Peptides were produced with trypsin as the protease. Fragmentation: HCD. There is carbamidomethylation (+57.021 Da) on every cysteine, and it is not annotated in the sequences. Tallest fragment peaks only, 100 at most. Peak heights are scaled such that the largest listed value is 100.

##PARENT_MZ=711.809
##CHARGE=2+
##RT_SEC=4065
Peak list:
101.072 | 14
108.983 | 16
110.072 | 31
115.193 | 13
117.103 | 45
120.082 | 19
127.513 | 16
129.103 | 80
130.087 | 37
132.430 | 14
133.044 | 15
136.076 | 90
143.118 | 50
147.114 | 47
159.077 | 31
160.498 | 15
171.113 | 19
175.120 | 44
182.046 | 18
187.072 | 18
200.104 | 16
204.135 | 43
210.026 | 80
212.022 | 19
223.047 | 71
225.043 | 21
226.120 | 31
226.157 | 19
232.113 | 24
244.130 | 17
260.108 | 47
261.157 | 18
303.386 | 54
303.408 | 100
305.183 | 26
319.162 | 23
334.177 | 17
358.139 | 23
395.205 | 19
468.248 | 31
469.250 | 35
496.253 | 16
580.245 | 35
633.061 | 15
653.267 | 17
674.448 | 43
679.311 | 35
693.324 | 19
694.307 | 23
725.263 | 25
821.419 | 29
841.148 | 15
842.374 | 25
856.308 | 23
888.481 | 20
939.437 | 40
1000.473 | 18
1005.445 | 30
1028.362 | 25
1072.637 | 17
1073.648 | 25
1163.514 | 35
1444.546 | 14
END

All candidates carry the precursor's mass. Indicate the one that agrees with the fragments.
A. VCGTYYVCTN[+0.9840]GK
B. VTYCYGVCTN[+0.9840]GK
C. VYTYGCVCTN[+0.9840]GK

The answer is A. The counts of b and y ions that match are 9 for A, 5 for B and 5 for C.

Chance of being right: 0.99
Explained peaks: {"129.103": "y1-18", "130.087": "y1-17", "133.044": "imm C(cam)", "136.076": "imm Y", "147.114": "y1", "204.135": "y2", "232.113": "a2", "260.108": "b2", "319.162": "y3", "580.245": "y5", "653.267": "y11-18^2", "679.311": "y6", "842.374": "y7", "1005.445": "y8", "1163.514": "y10"}